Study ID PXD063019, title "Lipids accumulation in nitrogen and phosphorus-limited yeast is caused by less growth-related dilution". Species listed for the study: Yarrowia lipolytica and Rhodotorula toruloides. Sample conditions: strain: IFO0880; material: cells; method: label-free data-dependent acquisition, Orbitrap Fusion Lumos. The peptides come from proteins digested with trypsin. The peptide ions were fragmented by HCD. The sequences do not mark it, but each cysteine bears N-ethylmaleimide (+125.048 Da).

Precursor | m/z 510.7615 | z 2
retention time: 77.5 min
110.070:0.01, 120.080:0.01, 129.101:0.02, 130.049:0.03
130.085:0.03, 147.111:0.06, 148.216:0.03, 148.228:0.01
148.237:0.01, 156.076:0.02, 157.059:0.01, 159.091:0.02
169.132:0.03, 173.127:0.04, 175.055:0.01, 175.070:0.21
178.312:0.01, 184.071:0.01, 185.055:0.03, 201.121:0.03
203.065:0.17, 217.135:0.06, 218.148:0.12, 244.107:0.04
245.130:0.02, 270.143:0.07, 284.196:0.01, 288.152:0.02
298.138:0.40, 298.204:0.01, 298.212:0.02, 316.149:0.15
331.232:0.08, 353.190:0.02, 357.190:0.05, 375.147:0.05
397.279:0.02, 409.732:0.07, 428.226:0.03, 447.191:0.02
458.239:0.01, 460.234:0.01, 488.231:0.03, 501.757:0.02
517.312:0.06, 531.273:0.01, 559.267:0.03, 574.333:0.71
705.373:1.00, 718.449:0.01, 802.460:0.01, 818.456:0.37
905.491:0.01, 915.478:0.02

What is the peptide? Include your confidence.
1) DSLMGWLAK [99%]

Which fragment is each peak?
y1-H2O (129.101); y1-NH3 (130.085); y1 (147.111); imm. W (159.091); a2 (175.070); b2-H2O (185.055); y2-NH3 (201.121); b2 (203.065); int. LM-CO (217.135); y2 (218.148); int. GW (244.107); int. LM (245.130); a3 (288.152); b3-H2O (298.138); b3 (316.149); y3 (331.232); y6²⁺ (353.190); int. GWL (357.190); int. MGW (375.147); y7²⁺ (409.732); int. GWLA (428.226); b4 (447.191); int. LMGW (488.231); prec-H2O²⁺ (501.757); y4 (517.312); y5 (574.333); y6 (705.373); y7 (818.456); y8 (905.491)

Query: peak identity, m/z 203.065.
At m/z 203.065 the ion is b2, which denotes the first 2 residues (DS), charge 1+.

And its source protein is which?
Armadillo-type fold (FGENESH: predicted gene_11.226, A0A0K3CJL9, Rhodotorula toruloides), residues 100 to 108.

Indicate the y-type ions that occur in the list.
y1, y2, y3, y4, y5, y6, y7 and y8.

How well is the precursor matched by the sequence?
Against the calculated m/z of 510.7628, the error is -2.5 ppm.